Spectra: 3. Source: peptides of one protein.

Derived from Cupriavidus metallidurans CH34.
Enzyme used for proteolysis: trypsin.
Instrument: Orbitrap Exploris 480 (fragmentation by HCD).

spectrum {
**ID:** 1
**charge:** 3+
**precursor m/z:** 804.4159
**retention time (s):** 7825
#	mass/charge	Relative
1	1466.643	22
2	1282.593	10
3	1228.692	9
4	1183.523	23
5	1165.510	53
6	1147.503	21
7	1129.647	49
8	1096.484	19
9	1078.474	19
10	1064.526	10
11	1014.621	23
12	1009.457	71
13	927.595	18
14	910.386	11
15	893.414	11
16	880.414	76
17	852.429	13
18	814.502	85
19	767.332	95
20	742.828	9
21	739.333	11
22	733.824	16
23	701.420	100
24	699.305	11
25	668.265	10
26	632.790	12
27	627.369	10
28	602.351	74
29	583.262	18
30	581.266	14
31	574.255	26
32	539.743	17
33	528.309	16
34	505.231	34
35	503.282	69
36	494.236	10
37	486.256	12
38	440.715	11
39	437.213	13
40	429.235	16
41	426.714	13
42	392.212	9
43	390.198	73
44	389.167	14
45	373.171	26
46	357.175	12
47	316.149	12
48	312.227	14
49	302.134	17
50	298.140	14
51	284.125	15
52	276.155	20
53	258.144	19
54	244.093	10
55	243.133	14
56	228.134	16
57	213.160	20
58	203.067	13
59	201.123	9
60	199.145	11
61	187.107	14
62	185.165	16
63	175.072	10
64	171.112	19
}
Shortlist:
1. VAEHGSGELESSVDSLIVVLNEK: 99%
Annotated peaks: 276.16 -> y2+; 390.20 -> y3+; 503.28 -> y4+; 602.35 -> y5+; 701.42 -> y6+; 814.50 -> y7+; 927.60 -> y8+; 1014.62 -> y9+; 1129.65 -> y10+; 171.11 -> b2+; 437.21 -> b4+; 494.24 -> b5+; 581.27 -> b6+; 767.33 -> b8+; 880.41 -> b9+; 440.72 -> b9++; 1009.46 -> b10+; 505.23 -> b10++; 1096.48 -> b11+; 1183.52 -> b12+; 1282.59 -> b13+; 699.31 -> b14++; 742.83 -> b15++; 258.14 -> y2-H2O+; 373.17 -> y3-NH3+; 486.26 -> y4-NH3+; 1078.47 -> b11-H2O+; 539.74 -> b11-H2O++; 1165.51 -> b12-H2O+; 583.26 -> b12-H2O++; 632.79 -> b13-H2O++; 1466.64 -> b15-H2O+; 733.82 -> b15-H2O++; 739.33 -> a8+; 175.07 -> internal SS; 185.17 -> internal IV-CO; 187.11 -> internal SV; 199.15 -> internal VV; 201.12 -> internal SL; 203.07 -> internal DS; 213.16 -> internal IV; 228.13 -> internal LN; 243.13 -> internal EL; 244.09 -> internal NE; 284.13 -> internal SVD-H2O; 298.14 -> internal DSL-H2O; 302.13 -> internal SVD; 312.23 -> internal IVV; 316.15 -> internal DSL; 357.18 -> internal LNE; 389.17 -> internal SSVD; 429.24 -> internal DSLI

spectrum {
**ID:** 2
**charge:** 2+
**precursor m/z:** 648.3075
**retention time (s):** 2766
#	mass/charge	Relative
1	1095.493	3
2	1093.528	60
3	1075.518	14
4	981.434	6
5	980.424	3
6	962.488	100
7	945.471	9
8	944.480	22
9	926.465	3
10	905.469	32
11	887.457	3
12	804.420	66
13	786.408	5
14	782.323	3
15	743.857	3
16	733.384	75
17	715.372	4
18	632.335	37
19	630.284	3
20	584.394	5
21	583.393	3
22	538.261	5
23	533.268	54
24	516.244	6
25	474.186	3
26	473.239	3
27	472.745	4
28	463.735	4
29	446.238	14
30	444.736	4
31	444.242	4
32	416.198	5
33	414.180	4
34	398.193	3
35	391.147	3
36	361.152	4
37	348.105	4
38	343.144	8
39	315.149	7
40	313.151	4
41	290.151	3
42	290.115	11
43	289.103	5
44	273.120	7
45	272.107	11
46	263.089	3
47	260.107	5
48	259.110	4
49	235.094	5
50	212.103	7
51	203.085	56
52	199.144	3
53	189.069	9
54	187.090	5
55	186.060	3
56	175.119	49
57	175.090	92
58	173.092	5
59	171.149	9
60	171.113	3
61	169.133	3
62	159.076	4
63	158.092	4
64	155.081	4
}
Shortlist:
1. AMMGTATVSGVDR: 99%
Annotated peaks: 175.12 -> y1+; 446.24 -> y4+; 533.27 -> y5+; 632.34 -> y6+; 733.38 -> y7+; 804.42 -> y8+; 905.47 -> y9+; 962.49 -> y10+; 1093.53 -> y11+; 203.09 -> b2+; 391.15 -> b4+; 158.09 -> y1-NH3+; 273.12 -> y2-NH3+; 516.24 -> y5-NH3+; 715.37 -> y7-H2O+; 786.41 -> y8-H2O+; 887.46 -> y9-H2O+; 944.48 -> y10-H2O+; 945.47 -> y10-NH3+; 472.75 -> y10-H2O++; 473.24 -> y10-NH3++; 1075.52 -> y11-H2O+; 538.26 -> y11-H2O++; 474.19 -> b5-H2O+; 175.09 -> a2+; 155.08 -> internal TA-H2O; 159.08 -> internal GT; 173.09 -> internal TA; 189.07 -> internal MG; 235.09 -> internal MM-CO; 263.09 -> internal MM; 272.11 -> internal MGT-H2O; 290.12 -> internal MGT; 361.15 -> internal MGTA

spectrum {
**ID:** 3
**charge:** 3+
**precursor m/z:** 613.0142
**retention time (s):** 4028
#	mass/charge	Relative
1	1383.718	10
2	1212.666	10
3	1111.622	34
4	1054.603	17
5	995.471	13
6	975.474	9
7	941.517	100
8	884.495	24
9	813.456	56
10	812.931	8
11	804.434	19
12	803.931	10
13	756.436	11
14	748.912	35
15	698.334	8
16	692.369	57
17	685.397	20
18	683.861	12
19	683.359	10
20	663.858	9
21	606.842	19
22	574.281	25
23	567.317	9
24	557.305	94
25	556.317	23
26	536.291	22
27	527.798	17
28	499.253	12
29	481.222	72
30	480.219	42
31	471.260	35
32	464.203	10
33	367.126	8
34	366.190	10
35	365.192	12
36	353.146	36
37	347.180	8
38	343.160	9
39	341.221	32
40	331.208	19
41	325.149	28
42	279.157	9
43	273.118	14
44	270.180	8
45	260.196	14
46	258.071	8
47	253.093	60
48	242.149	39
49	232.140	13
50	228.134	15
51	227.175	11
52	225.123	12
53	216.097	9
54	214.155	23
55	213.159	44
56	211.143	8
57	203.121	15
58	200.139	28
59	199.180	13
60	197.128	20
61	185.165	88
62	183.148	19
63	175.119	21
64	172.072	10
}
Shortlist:
1. VLQLGNTGLGAGAKPEVGR: 99%
Annotated peaks: 175.12 -> y1+; 232.14 -> y2+; 331.21 -> y3+; 557.31 -> y5+; 279.16 -> y5++; 685.40 -> y6+; 756.44 -> y7+; 813.46 -> y8+; 884.50 -> y9+; 941.52 -> y10+; 471.26 -> y10++; 1054.60 -> y11+; 527.80 -> y11++; 1111.62 -> y12+; 556.32 -> y12++; 1212.67 -> y13+; 606.84 -> y13++; 663.86 -> y14++; 1383.72 -> y15+; 692.37 -> y15++; 748.91 -> y16++; 812.93 -> y17++; 213.16 -> b2+; 341.22 -> b3+; 683.36 -> y15-H2O++; 683.86 -> y15-NH3++; 803.93 -> y17-H2O++; 804.43 -> y17-NH3++; 185.17 -> a2+; 172.07 -> internal GN; 200.14 -> internal AK; 214.16 -> internal LQ-CO; 216.10 -> internal NT; 228.13 -> internal GLG; 242.15 -> internal LQ; 273.12 -> internal GNT

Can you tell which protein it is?
Cell division protein FtsZ (ftsZ, Q1LIN1).

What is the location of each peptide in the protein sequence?
VLQLGNTGLGAGAKPEVGR (60-78), VAEHGSGELESSVDSLIVVLNEK (145-167), AMMGTATVSGVDR (223-235).

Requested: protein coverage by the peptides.
Sequence coverage is 14% (55 of 396 residues).